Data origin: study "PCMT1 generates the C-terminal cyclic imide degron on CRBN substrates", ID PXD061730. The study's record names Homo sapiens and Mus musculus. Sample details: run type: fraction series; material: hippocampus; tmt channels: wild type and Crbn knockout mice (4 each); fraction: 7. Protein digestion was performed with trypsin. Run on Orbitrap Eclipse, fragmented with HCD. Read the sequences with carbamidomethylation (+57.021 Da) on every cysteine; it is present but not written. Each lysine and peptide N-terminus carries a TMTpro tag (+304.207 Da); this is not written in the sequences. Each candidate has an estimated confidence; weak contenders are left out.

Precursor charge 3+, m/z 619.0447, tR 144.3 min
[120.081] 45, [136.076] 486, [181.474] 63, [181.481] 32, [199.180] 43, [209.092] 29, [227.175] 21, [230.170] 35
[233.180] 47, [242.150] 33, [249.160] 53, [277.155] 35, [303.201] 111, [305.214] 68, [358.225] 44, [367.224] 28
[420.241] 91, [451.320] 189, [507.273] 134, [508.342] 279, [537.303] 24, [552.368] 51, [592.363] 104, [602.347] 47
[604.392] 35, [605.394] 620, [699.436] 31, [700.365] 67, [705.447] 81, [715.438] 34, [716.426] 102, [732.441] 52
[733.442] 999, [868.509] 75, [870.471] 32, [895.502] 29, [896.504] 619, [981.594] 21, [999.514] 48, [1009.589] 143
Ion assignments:
  451.32 y1
  508.34 y2
  605.39 y3
  303.20 y3^2+
  420.24 b1
  507.27 b2
  733.44 b4
  896.50 b5
  1009.59 b6
  716.43 y4-NH3
  602.35 b3-H2O
  715.44 b4-H2O
  592.36 a3
  705.45 a4
  868.51 a5
  981.59 a6
  199.18 internal LI-CO
  227.18 internal LI
  242.15 internal LQ
  249.16 internal IY-CO
  277.16 internal IY
  136.08 Imm-Y
  305.21 whole tag
Match: DSLIYLLQPGK, 0.99
Mods: only the fixed ones
Elemental formula: C74[13C]14H145N15[15N]4O23
Mass error: +0.6 ppm
Matched intensity: 86%
Cleavages seen: 8 of 10
Source protein: Thiamine pyrophosphokinase 1 (Tpk1, Q9R0M5)
Location: 159-169
Protein's organism: Mus musculus
Neutral mass: 1854.112 Da
Residues whose order the peaks leave open: L7-Q8